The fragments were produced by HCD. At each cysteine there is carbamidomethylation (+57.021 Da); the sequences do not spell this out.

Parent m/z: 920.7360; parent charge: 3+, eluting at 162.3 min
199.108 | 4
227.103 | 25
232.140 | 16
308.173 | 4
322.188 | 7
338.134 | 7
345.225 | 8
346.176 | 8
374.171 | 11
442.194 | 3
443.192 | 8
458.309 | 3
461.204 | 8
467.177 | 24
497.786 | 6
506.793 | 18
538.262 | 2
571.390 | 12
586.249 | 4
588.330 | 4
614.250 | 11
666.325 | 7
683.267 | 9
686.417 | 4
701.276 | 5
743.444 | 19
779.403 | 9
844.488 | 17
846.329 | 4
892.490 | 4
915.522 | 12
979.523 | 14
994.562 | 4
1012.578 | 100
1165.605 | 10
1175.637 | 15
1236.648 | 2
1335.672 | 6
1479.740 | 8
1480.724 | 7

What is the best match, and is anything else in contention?
[-17.0265]-QEPEFSYGCAEGSCYPATGDLLIGR
Certainty: 0.99
Alternative assignments: none

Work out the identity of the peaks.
{"y2": 232.140, "y3": 345.225, "y4": 458.309, "y5": 571.390, "y6": 686.417, "y7": 743.444, "y8": 844.488, "y9": 915.522, "y10": 1012.578, "y10(2+)": 506.793, "y11": 1175.637, "y11(2+)": 588.330, "y12": 1335.672, "y14": 1479.740, "b3": 338.134, "b4": 467.177, "b5": 614.250, "b6": 701.276, "y10-H2O": 994.562, "y10-H2O(2+)": 497.786, "b6-H2O": 683.267, "b7-H2O": 846.329, "a5": 586.249, "int(EP-CO)": 199.108, "int(EP)": 227.103, "int(PEF)": 374.171, "int(PATGD)": 442.194, "int(PEFS)": 461.204}
Likely interfering peptide: GLHLYGTQGNVGLTNAWSIIQTDFR, 3+, precursor 921.14. Ions: b3 308.173, y2 322.188, y4 538.262, y5 666.325, y6 779.403, y7 892.490, y8 979.523, y9 1165.605